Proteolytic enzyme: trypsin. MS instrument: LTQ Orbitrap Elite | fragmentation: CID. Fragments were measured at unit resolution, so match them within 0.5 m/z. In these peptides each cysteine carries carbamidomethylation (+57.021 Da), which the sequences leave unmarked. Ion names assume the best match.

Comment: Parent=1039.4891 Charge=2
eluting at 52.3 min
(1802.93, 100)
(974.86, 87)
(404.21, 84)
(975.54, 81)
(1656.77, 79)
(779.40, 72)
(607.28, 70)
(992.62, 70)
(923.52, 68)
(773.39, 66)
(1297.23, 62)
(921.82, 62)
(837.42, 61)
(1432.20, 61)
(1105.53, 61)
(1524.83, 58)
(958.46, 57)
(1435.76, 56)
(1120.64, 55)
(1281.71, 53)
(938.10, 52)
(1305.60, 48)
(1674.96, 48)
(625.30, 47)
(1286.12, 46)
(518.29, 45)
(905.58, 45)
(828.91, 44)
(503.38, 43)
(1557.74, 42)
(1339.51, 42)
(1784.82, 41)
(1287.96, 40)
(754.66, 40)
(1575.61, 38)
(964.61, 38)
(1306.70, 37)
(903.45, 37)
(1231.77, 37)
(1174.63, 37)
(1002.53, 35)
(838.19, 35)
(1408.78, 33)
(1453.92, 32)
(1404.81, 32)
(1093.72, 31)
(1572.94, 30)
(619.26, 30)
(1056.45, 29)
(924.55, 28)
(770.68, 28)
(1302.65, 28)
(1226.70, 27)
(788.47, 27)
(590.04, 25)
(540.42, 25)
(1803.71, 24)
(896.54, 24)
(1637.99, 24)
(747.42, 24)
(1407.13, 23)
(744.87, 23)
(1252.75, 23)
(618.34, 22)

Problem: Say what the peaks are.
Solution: [(404.21, "y3"), (503.38, "y4"), (618.34, "y5"), (992.62, "y9"), (1120.64, "y10"), (1306.70, "y11"), (1453.92, "y12"), (1524.83, "y13"), (1637.99, "y14"), (625.30, "b6"), (958.46, "b8"), (1302.65, "b11"), (1575.61, "b14"), (788.47, "b14^2"), (1674.96, "b15"), (1802.93, "b16"), (607.28, "b6-H2O")]

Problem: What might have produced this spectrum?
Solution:
- EHSSLAFWKTDASDVKPC	99%

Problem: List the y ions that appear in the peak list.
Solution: y3, y4, y5, y9, y10, y11, y12, y13 and y14.

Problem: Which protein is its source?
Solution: Beta-2-glycoprotein 1 (APOH, P02749), residues 328 to 345.